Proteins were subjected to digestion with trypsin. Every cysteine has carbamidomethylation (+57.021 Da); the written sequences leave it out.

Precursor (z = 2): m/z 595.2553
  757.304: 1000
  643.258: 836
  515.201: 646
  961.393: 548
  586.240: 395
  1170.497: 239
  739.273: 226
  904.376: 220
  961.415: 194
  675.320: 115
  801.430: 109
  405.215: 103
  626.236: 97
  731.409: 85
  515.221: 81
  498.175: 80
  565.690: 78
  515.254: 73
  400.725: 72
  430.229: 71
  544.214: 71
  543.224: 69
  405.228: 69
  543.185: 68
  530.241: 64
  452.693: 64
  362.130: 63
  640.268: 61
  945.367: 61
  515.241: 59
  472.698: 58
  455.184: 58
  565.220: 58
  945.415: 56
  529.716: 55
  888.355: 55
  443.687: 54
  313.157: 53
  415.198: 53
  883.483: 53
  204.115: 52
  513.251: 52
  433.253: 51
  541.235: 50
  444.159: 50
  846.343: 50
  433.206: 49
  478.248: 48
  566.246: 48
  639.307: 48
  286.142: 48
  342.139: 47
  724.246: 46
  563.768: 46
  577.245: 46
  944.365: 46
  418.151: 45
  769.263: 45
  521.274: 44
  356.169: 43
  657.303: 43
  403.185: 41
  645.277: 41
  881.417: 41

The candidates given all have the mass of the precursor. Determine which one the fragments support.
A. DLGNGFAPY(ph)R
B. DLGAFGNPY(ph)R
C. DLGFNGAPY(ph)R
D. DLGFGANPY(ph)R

C, that is, DLGFNGAPY(ph)R.

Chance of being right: 99%
Peak annotations:
286.142 → b3+
405.215 → a4+
415.198 → b4-H2O+
418.151 → y2+
433.206 → b4+
452.693 → y7++
498.175 → y3-NH3+
515.201 → y3+
586.240 → y4+
626.236 → y5-NH3+
643.258 → y5+
657.303 → b7-H2O+
675.320 → b7+
757.304 → y6+
904.376 → y7+
944.365 → y8-NH3+
961.393 → y8+